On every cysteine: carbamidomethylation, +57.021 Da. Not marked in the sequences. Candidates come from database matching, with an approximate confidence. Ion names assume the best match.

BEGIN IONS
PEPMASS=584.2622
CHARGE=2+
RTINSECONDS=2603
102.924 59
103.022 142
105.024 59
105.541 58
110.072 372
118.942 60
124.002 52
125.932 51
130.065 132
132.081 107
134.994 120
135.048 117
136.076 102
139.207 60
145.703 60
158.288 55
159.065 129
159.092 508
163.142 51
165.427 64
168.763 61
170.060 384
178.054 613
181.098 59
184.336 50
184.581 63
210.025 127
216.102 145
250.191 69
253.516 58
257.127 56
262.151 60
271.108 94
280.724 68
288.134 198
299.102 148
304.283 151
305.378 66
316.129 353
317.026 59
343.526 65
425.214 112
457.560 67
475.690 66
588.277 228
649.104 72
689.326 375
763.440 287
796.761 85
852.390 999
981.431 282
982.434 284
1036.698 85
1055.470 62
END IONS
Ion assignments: 136.076 [Y immonium] | 159.092 [W immonium] | 262.151 [y_2+] | 288.134 [a_2+] | 316.129 [b_2+] | 425.214 [y_3+] | 588.277 [y_4+] | 689.326 [y_5+] | 852.390 [y_6+] | 981.431 [y_7+] | 982.434 [y_7+ isotope]
Top hit: WEYTYYSR - 99%
PTMs: none; Theoretical neutral mass: 1166.5033 Da; Explained intensity: 42%; Protein: E3 ubiquitin-protein ligase Topors (TOPORS, Q9NS56); Organism: Homo sapiens; Precursor neutral mass: 1166.510 Da

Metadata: Sample source (organism): Homo sapiens. Sample conditions: strain: U2OS; material: cells; extract: SUMO-modified peptides enriched; method: Q Exactive HF, fractionated; fraction: fraction 1. Digested with trypsin. The fragmentation method was HCD.